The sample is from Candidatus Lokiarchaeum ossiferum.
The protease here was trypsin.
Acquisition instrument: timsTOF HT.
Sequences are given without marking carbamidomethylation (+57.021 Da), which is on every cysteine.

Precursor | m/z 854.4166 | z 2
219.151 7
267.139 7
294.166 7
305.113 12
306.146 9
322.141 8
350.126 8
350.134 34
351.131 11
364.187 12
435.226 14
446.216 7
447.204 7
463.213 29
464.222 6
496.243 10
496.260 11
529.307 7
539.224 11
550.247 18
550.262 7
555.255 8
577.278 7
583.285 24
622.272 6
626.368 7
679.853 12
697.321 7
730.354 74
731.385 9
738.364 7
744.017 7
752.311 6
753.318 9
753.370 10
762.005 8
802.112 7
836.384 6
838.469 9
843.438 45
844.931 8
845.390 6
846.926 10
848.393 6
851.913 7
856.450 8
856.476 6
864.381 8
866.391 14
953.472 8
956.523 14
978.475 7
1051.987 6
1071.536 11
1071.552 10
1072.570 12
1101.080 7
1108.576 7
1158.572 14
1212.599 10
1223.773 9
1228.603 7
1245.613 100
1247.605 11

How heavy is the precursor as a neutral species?
1706.819 Da; that is (m/z − 1.00728) times 2.

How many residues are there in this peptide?
It contains 15 residues.

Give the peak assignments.
y4 = 496.260; y5 +S = 583.285; y6 +F = 730.354; y7 +L = 843.438; y8 +I = 956.523; y9 +D = 1071.552; y10 +S = 1158.572; y11 +S = 1245.613; y12 2+ +I = 679.853; b3 +GEY = 350.134; b4 +I = 463.213; b5 +S = 550.247; b7 +SD = 752.311; b9 +IL = 978.475; b11 +FS = 1212.599; y11-NH3 = 1228.603; a3 = 322.141; a4 = 435.226; int YIS = 364.187

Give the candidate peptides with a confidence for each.
GEYISSDILFSGTYR
Estimated probability: 0.99

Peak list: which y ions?
y4, y5, y6, y7, y8, y9, y10, y11 and y12.

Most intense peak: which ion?
The peak at m/z 1245.613 is y11: the last 11 residues (SSDILFSGTYR), charge 1+.

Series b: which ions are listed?
b3, b4, b5, b7, b9 and b11.

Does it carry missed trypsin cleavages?
No missed sites.